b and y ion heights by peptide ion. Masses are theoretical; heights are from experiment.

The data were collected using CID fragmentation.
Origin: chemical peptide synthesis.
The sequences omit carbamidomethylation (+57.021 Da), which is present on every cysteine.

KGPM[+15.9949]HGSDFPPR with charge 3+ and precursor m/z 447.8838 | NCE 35
142.09 1 b3²⁺
175.12 7 y1
185.12 6 y3²⁺
186.12 3 b2
258.65 17 y4²⁺
272.17 8 y2
283.18 1 b3
284.14 10 b5²⁺
312.65 8 b6²⁺
316.16 3 y5²⁺
356.17 20 b7²⁺
359.68 3 y6²⁺
369.22 60 y3
388.19 6 y7²⁺
413.68 58 b8²⁺
430.21 30 b4
456.72 4 y8²⁺
487.21 29 b9²⁺
516.29 55 y4
535.74 6 b10²⁺
567.27 15 b5
578.76 17 y10²⁺
584.27 12 b11²⁺
607.27 100 y11²⁺
624.29 3 b6
631.32 19 y5
711.32 2 b7
718.35 9 y6
775.37 9 y7
826.35 3 b8
912.43 1 y8
973.42 1 b9
1059.47 1 y9
1070.47 1 b10

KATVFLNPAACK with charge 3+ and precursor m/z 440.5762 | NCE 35
147.11 1 y1
154.08 1 y2²⁺
189.59 1 y3²⁺
200.14 1 b2
225.11 1 y4²⁺
273.64 100 y5²⁺
274.17 100 b5²⁺
301.19 2 b3
307.14 2 y2
330.66 58 y6²⁺
330.71 58 b6²⁺
378.18 22 y3
387.20 5 y7²⁺
387.73 68 b7²⁺
400.26 10 b4
436.26 1 b8²⁺
449.22 16 y4
460.74 3 y8²⁺
471.77 14 b9²⁺
507.29 1 b10²⁺
510.27 2 y9²⁺
546.27 95 y5
547.32 67 b5
560.79 2 y10²⁺
587.31 3 b11²⁺
596.31 2 y11²⁺
660.31 39 y6
660.41 39 b6
773.40 1 y7
774.45 33 b7
871.50 1 b8
920.47 1 y8
942.54 1 b9
1013.58 1 b10

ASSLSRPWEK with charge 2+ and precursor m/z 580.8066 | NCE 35
246.11 5 b3
276.16 11 y2
301.67 1 b6²⁺
350.19 1 b7²⁺
358.20 1 y5²⁺
359.19 2 b4
401.71 6 y6²⁺
443.23 2 b8²⁺
446.22 3 b5
462.23 5 y3
501.77 98 y8²⁺
507.75 13 b9²⁺
545.29 94 y9²⁺
559.29 81 y4
602.33 68 b6
699.38 6 b7
715.39 27 y5
802.42 99 y6
885.46 40 b8
915.50 29 y7
1002.54 32 y8
1014.50 100 b9
1089.57 2 y9

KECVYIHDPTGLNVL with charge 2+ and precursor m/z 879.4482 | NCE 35
258.14 1 b2
345.21 1 y3
418.18 1 b3
458.30 1 y4
483.26 2 y9²⁺
515.32 1 y5
517.24 2 b4
523.24 1 b8²⁺
539.80 1 y10²⁺
616.37 1 y6
621.33 1 y11²⁺
622.29 1 b10²⁺
650.80 2 b11²⁺
670.86 1 y12²⁺
680.31 6 b5
707.35 13 b12²⁺
713.42 23 y7
750.88 1 y13²⁺
764.37 25 b13²⁺
793.39 14 b6
813.90 100 b14²⁺
815.40 3 y14²⁺
828.45 6 y8
930.45 15 b7
965.51 15 y9
1045.48 38 b8
1078.59 7 y10
1142.53 1 b9
1241.65 6 y11
1243.58 4 b10
1300.60 2 b11
1340.72 1 y12
1413.68 5 b12
1500.75 2 y13
1527.73 1 b13
1626.79 1 b14
1629.79 1 y14

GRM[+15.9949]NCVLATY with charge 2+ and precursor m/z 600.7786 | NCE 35
182.08 5 y1
214.13 1 b2
283.13 24 y2
318.12 3 b5²⁺
354.17 7 y3
361.17 1 b3
424.20 2 b7²⁺
459.72 9 b8²⁺
467.25 7 y4
475.21 4 b4
510.24 100 b9²⁺
566.32 3 y5
572.27 4 y9²⁺
635.24 2 b5
726.35 1 y6
734.31 14 b6
840.39 1 y7
847.39 28 b7
918.43 41 b8
987.43 1 y8
1019.48 6 b9